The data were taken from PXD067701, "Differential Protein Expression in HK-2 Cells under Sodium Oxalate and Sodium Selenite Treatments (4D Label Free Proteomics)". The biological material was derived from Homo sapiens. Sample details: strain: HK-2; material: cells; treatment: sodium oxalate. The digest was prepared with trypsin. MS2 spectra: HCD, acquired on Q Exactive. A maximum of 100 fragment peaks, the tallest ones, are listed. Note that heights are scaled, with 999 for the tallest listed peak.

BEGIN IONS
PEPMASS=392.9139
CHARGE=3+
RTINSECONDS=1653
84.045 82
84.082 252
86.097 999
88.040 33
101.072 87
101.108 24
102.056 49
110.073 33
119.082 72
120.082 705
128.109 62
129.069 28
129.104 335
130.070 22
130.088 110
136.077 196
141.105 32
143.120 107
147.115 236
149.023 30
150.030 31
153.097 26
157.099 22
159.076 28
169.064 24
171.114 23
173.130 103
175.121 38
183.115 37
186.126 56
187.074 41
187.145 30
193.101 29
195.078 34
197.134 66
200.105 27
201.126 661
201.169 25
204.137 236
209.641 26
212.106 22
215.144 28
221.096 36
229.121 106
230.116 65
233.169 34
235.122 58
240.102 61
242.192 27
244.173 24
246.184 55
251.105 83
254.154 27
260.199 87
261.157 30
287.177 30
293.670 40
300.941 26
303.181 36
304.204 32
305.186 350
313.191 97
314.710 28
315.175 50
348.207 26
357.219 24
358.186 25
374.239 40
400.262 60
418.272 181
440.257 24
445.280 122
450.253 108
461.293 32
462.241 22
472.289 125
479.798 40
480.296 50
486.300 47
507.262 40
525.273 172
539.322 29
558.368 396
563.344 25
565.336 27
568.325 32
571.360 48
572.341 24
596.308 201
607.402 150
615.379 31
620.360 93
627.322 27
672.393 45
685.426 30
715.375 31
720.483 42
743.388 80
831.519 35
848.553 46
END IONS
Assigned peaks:
  147.115 y1 +K
  260.199 y2 +L
  187.145 y3^2 +L
  607.402 y5 +PH
  304.204 y5^2
  720.483 y6 +L
  848.553 y7 +Q
  539.322 y9^2 +TQ
  201.126 b2 +VT
  129.104 y1-H2O
  130.088 y1-NH3
  831.519 y7-NH3
  480.296 y8-NH3^2
  183.115 b2-H2O
  173.130 a2
  348.207 internal LPH
  461.293 internal LPHL
  84.045 imm. Q-NH3
  84.082 imm. K-NH3
  86.097 imm. L/I
  101.072 imm. Q
  101.108 imm. K
  110.073 imm. H
Likeliest peptide: VTQQLPHLLK, probability 99%
Modified residues: none | Share of listed intensity explained: 39% | Cleavage: one end was not made by the enzyme | Stretches of unproven order: P6-H7